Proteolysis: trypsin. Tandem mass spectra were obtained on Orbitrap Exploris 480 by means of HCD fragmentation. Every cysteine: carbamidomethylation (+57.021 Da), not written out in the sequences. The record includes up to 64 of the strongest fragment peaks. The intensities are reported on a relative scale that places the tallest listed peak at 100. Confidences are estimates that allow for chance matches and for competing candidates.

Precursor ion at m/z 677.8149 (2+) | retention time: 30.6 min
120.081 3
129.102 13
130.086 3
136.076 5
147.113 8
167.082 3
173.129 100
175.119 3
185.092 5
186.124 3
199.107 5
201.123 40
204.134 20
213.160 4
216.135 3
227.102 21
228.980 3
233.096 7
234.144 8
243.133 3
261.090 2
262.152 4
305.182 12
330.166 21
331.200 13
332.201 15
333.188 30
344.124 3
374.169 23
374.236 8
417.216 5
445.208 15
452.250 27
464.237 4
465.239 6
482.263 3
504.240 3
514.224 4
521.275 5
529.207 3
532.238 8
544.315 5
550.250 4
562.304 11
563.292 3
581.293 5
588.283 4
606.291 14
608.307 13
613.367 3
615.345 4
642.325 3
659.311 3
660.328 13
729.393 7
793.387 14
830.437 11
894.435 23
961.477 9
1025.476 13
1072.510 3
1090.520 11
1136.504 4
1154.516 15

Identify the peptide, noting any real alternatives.
SIEMTNASM(+15.99)GIGK [high, 90%]

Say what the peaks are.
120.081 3 n/a
129.102 13 y1-H2O
130.086 3 y1-NH3
136.076 5 n/a
147.113 8 y1
167.082 3 n/a
173.129 100 a2
175.119 3 n/a
185.092 5 n/a
186.124 3 y2-H2O
199.107 5 n/a
201.123 40 b2
204.134 20 y2
213.160 4 n/a
216.135 3 n/a
227.102 21 n/a
228.980 3 n/a
233.096 7 MT internal
234.144 8 n/a
243.133 3 IE internal
261.090 2 EM internal
262.152 4 n/a
305.182 12 n/a
330.166 21 b3
331.200 13 n/a
332.201 15 n/a
333.188 30 n/a
344.124 3 n/a
374.169 23 TNAS internal
374.236 8 y4
417.216 5 n/a
445.208 15 n/a
452.250 27 n/a
464.237 4 n/a
465.239 6 n/a
482.263 3 n/a
504.240 3 n/a
514.224 4 n/a
521.275 5 y5
529.207 3 n/a
532.238 8 n/a
544.315 5 n/a
550.250 4 n/a
562.304 11 n/a
563.292 3 n/a
581.293 5 n/a
588.283 4 n/a
606.291 14 n/a
608.307 13 y6
613.367 3 n/a
615.345 4 y7-CH4SO
642.325 3 n/a
659.311 3 n/a
660.328 13 n/a
729.393 7 y8-CH4SO
793.387 14 y8
830.437 11 y9-CH4SO
894.435 23 y9
961.477 9 y10-CH4SO
1025.476 13 y10
1072.510 3 n/a
1090.520 11 y11-CH4SO
1136.504 4 y11-H2O
1154.516 15 y11

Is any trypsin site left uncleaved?
No missed sites.

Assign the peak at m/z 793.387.
The signal at m/z 793.387 corresponds to y8, namely the last 8 residues (NASMGIGK), charge 1+.

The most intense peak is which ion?
The identity of the m/z 173.129 peak is a2: the first 2 residues (SI), charge 1+, minus CO.

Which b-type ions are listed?
b2 and b3.